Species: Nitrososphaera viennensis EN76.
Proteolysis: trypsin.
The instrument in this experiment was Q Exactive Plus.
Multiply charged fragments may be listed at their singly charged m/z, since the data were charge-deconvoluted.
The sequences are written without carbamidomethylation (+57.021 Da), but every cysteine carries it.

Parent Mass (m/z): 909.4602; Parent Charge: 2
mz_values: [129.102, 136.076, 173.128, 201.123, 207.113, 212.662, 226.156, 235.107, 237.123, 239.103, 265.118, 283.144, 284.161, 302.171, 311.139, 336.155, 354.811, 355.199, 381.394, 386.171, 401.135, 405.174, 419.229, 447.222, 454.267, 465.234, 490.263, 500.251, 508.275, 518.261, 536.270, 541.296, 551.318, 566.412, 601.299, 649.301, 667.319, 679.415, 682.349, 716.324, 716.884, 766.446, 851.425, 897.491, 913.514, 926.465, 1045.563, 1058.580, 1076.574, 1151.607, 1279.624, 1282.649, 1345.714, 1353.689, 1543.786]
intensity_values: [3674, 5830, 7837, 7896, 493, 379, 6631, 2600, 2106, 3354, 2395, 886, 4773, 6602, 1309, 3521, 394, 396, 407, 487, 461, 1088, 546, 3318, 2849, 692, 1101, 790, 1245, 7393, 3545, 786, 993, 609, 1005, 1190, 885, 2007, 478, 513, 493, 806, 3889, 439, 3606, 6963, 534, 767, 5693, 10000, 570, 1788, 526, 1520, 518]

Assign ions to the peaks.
{"imm Y": 136.076, "a2+": 173.128, "b2+": 201.123, "internal-YA-CO": 207.113, "internal-PK": 226.156, "internal-YA": 235.107, "internal-TY-CO": 237.123, "y2+": 239.103, "internal-TY": 265.118, "internal-FY-CO": 283.144, "b3-H2O+": 284.161, "b3+": 302.171, "internal-FY": 311.139, "internal-TYA": 336.155, "y3+": 386.171, "b4-H2O+": 447.222, "internal-KPID": 454.267, "b4+": 465.234, "a5+": 508.275, "b5-H2O+": 518.261, "b5+": 536.270, "internal-PIDKS": 541.296, "internal-PKPID": 551.318, "y5+": 601.299, "b6-H2O+": 649.301, "b6+": 667.319, "internal-PKPIDK": 679.415, "y6+": 716.324, "b13++": 716.884, "y8+": 926.465, "y10+": 1151.607, "y11+": 1282.649, "b12+": 1345.714, "y12+": 1353.689}

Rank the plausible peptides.
SLTYAMPKPIDKSFYG - high, 99%

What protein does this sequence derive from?
AAA family ATPase, CDC48 subfamily (cdc48-1, A0A060HGR4), residues 716 to 731.

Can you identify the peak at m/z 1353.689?
The ion y12+ accounts for m/z 1353.689: the last 12 residues (AMPKPIDKSFYG), charge 1+.